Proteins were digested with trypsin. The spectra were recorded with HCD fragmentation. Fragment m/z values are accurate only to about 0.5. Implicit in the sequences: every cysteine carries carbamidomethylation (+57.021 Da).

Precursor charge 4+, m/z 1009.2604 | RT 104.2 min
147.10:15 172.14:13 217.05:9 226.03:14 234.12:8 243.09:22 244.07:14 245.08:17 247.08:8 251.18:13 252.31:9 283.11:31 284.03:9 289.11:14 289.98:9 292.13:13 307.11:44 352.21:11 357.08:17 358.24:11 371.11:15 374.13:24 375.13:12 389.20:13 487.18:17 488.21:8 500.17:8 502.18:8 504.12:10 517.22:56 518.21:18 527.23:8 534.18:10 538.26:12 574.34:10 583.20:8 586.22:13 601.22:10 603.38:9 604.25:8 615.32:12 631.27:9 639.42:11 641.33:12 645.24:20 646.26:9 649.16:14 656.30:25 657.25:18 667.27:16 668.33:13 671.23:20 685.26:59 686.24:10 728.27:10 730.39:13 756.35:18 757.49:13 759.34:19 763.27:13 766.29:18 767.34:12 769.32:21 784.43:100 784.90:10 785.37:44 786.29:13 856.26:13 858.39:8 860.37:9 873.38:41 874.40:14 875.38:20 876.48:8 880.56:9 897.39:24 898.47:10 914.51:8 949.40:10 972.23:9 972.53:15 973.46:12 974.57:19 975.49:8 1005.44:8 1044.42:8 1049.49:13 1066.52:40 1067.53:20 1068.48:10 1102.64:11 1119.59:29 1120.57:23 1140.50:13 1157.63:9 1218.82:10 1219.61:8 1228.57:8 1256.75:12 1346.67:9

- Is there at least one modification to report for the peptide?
  No reportable modification.

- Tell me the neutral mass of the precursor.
  Result 4033.012 Da; calc: (m/z − 1.00728) × 4.

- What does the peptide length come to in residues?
  Length: 34 residues.

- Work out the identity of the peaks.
  147.10 is y1, 307.11 is y2, 517.22 is y4, 645.24 is y5, 759.34 is y6, 873.38 is y7, 972.53 is y8, 1119.59 is y9, 1346.67 is y11, 251.18 is b2, 352.21 is b3, 538.26 is b5, 685.26 is b6, 784.43 is b7, 1066.52 is b10, 914.51 is b16(2+), 289.11 is y2-H2O, 500.17 is y4-NH3, 667.27 is b6-H2O, 1049.49 is b10-NH3, 756.35 is a7, 518.21 is y4 iso1, 646.26 is y5 iso1, 686.24 is b6 iso1, 874.40 is y7 iso1, 973.46 is y8 iso1, 1067.53 is b10 iso1, 1120.57 is y9 iso1

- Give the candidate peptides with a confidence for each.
  1. LHTDAFVPGQPFELQFLVLENEYQVFVNNKPICQ, probability 0.99